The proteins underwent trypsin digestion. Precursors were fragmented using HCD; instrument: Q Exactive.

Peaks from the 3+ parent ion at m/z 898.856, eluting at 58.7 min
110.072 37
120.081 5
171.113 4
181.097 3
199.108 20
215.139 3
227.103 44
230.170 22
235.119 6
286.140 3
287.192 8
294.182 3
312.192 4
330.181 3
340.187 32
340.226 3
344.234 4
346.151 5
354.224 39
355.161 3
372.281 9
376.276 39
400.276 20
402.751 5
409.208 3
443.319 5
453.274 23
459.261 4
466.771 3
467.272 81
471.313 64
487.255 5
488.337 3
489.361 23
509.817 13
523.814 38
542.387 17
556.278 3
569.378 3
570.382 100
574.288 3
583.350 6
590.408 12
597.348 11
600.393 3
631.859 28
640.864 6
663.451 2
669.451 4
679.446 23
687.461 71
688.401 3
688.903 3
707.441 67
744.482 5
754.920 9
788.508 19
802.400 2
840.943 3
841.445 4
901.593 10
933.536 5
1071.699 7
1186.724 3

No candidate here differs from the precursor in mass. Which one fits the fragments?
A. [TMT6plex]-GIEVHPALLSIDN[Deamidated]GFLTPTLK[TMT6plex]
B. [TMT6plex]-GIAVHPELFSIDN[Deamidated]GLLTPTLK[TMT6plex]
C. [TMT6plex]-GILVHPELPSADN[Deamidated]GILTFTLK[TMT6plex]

[TMT6plex]-GIAVHPELFSIDN[Deamidated]GLLTPTLK[TMT6plex], listed as B. Counting the matched b and y ions gives 12 for A, 23 for B and 5 for C.

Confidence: very strong
Peak labels:
mz,ion
110.072,immonium H
120.081,immonium F
171.113,internal-AV
181.097,internal-TP-H2O
199.108,internal-TP
215.139,internal-LT
227.103,internal-PE
230.170,tag ion
235.119,internal-HP
286.140,internal-N[Deamidated]GL
287.192,b1
294.182,internal-LTP-H2O
312.192,internal-LTP
340.187,internal-PEL
344.234,y4^2
354.224,b5^2
372.281,a2
376.276,y1
400.276,b2
402.751,b6^2
443.319,a3
467.272,b7^2
471.313,b3
487.255,internal-PELF
489.361,y2
523.814,b8^2
542.387,a4
570.382,b4
574.288,internal-PELFS
590.408,y3
597.348,b9^2
631.859,b10-H2O^2
640.864,b10^2
669.451,y4-H2O
679.446,a5
687.461,y4
688.401,b11-H2O^2
688.903,b11-H2O^2 13C
707.441,b5
754.920,b12^2
788.508,y5
840.943,b14^2
841.445,b14^2 13C
901.593,y6
933.536,b7
1071.699,y8
1186.724,y9